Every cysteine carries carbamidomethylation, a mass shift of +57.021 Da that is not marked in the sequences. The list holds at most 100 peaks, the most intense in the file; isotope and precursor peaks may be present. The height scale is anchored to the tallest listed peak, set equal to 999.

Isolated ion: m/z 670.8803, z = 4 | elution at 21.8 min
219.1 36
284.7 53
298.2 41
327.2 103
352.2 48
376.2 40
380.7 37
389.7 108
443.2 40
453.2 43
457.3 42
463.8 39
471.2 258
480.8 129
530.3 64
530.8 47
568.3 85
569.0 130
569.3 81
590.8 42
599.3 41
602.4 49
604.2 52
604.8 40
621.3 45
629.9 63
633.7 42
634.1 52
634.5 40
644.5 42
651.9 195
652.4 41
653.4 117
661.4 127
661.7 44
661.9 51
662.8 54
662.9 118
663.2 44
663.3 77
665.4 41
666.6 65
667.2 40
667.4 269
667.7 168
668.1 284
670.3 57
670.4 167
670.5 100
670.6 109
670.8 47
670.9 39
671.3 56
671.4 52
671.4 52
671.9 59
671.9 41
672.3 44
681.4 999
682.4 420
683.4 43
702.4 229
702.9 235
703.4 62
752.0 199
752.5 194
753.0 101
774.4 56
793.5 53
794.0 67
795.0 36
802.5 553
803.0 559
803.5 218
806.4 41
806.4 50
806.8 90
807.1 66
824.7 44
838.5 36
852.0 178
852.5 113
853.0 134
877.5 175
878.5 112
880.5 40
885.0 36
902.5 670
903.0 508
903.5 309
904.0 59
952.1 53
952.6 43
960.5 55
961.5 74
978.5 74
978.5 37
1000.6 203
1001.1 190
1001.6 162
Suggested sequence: FHGEPIPVTVTVTNNTEKTVKKIK [secure, 99%]
Modifications: none; Molecular formula: C121H202N32O36; Mass error: -1.4 ppm; Explained intensity: 39%; Backbone bonds with an ion: 10 of 23; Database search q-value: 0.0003; Termini: one end was not made by the enzyme; Stretches of unproven order: F1-E4, N14-K24
What each peak is:
- 389.7: b7++
- 471.2: b4+
- 568.3: b5+
- 651.9: y11++
- 653.4: a6+
- 667.7: y18+++
- 681.4: b6+
- 682.4: b6+ isotope
- 702.4: y12++
- 752.0: y13++
- 802.5: y14++
- 852.0: y15++
- 877.5: b8+
- 878.5: b8+ isotope
- 902.5: y16++
- 978.5: b9+
- 1000.6: y18++

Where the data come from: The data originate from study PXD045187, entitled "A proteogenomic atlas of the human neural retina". In terms of species, the sample is from Homo sapiens. For digestion, chymotrypsin was used. Source instrument: timsTOF Pro 2. Expect fragment mass errors of up to 0.5 m/z.